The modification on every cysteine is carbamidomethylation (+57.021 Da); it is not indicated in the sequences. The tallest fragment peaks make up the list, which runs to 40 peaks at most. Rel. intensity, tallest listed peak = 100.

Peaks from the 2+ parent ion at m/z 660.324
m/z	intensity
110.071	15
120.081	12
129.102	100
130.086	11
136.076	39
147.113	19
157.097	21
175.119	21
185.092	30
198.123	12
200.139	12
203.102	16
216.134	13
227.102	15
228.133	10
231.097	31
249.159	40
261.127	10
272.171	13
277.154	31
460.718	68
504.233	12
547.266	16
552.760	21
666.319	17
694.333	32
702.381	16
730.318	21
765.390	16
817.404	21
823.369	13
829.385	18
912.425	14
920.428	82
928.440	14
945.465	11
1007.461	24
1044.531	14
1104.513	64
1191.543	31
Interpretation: KSPSPEFSGMPR (0.99)
Mods: none
Molecular formula: C57H90N16O18S
Theoretical neutral mass: 1318.6340 Da
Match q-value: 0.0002
Observed mass: 1318.633 Da
Residues the ladder does not order: S8-M10
Ion assignments:
175.119	y1
272.171	y2
547.266	y5
694.333	y6
823.369	y7
920.428	y8
460.718	y8²⁺
1007.461	y9
504.233	y9²⁺
1104.513	y10
552.760	y10²⁺
1191.543	y11
216.134	b2
198.123	b2-H2O
157.097	int(SP-CO)
185.092	int(SP)
227.102	int(PE)
120.081	Imm-F

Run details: The sample derives from Homo sapiens. The sample: strain: VCaP; material: prostate cancer cell line. Protease for the digest: trypsin. MS/MS on Q Exactive Plus, fragmentation by HCD.